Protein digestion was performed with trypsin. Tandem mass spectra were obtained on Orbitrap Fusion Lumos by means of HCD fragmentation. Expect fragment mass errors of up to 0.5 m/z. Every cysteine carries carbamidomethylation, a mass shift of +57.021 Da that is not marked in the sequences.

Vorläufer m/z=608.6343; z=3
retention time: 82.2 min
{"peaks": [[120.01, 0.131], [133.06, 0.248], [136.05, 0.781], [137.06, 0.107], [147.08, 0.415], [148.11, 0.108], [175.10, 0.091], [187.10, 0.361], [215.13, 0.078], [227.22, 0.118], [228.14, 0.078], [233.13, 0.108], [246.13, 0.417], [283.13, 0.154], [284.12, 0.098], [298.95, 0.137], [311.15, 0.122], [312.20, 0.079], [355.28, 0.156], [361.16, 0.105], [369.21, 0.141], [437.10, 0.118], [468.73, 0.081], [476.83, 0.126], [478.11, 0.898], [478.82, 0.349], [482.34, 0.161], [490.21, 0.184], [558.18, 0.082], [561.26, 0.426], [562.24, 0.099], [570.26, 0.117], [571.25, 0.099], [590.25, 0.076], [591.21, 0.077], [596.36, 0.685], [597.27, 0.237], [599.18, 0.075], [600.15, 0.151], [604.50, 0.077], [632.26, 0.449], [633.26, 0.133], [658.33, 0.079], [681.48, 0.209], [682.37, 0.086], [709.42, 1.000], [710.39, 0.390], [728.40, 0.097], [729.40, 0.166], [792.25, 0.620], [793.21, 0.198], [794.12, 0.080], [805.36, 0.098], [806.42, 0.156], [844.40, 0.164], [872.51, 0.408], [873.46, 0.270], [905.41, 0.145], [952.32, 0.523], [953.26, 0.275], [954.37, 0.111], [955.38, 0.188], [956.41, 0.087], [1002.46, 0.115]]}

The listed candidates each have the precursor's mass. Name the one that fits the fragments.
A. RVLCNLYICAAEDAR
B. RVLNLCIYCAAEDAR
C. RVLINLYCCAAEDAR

C, RVLINLYCCAAEDAR. Count the b and y ions that match: 12 for A, 13 for B and 19 for C.

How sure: firm, 99%
Fragment matches:
| m/z | ion |
|---|---|
| 136.05 | Imm-Y |
| 175.10 | y1 |
| 246.13 | y2 |
| 298.95 | b5^2+ |
| 355.28 | b6^2+ |
| 361.16 | y3 |
| 369.21 | b3 |
| 476.83 | y8^2+ |
| 482.34 | b4 |
| 490.21 | y4 |
| 558.18 | y9^2+ |
| 561.26 | y5 |
| 562.24 | y5 iso1 |
| 596.36 | b5 |
| 597.27 | b5 iso1 |
| 632.26 | y6 |
| 633.26 | y6 iso1 |
| 681.48 | a6 |
| 709.42 | b6 |
| 710.39 | b6 iso1 |
| 728.40 | y12^2+ |
| 792.25 | y7 |
| 793.21 | y7 iso1 |
| 872.51 | b7 |
| 873.46 | b7 iso1 |
| 952.32 | y8 |
| 953.26 | y8 iso1 |